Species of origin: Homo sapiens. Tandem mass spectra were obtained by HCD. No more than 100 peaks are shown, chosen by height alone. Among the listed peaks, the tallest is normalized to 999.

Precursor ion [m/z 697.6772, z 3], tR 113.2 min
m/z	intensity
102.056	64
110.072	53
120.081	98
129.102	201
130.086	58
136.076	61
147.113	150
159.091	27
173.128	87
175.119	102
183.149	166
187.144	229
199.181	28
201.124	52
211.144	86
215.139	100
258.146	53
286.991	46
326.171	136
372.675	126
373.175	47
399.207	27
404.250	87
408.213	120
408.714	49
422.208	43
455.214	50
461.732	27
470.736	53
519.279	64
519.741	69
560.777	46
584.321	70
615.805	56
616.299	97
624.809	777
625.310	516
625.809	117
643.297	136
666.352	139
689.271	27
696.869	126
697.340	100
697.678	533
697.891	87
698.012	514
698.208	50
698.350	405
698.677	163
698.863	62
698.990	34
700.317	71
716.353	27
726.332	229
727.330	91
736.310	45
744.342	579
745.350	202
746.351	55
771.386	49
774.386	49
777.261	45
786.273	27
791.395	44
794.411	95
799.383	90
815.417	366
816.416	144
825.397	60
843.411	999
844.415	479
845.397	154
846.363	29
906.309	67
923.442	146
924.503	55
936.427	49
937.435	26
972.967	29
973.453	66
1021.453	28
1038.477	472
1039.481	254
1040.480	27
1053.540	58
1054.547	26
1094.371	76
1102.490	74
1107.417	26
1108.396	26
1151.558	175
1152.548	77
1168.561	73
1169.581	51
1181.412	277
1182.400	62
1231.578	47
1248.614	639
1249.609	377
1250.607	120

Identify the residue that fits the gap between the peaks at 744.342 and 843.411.
Between the peaks lies a gap of 99.069, matching valine (V), for which the residue mass is 99.068.

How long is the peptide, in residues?
17 residues in total.

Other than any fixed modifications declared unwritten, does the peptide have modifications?
No, none.

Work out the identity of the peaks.
147.11 y1, 404.25 y3, 519.28 y4, 666.35 y5, 794.41 y6, 923.44 y7, 1038.48 y8, 519.74 y8^2, 1151.56 y9, 1248.61 y10, 624.81 y10^2, 643.30 b5, 744.34 b6, 372.68 b6^2, 843.41 b7, 422.21 b7^2, 470.74 b8^2, 1053.54 b9, 1168.56 b10, 972.97 b16^2, 129.10 y1-H2O, 130.09 y1-NH3, 258.15 y2-H2O, 1021.45 y8-NH3, 1231.58 y10-NH3, 615.81 y10-H2O^2, 616.30 y10-NH3^2, 716.35 y12-NH3^2, 726.33 b6-H2O, 825.40 b7-H2O, 461.73 b8-H2O^2, 815.42 a7, 697.68 parent^3, 173.13 TV-CO internal, 183.15 PI-CO internal, 201.12 TV internal, 211.14 PI internal, 326.17 PID internal, 373.18 DKE internal, 455.21 PIDE internal, 102.06 imm. E, 120.08 imm. F, 159.09 imm. W, 625.31 y10^2+i, 625.81 y10^2+2i, 698.01 parent^3+i, 698.35 parent^3+2i, 727.33 b6-H2O+i, 745.35 b6+i, 746.35 b6+2i, 816.42 a7+i, 844.42 b7+i, 1039.48 y8+i, 1040.48 y8+2i, 1054.55 b9+i, 1249.61 y10+i, 1250.61 y10+2i

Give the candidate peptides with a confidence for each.
- WRNGETVPIDEQFDKEK 0.98

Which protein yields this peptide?
Kinesin-1 heavy chain (KIF5B, P33176), residues 368 to 384.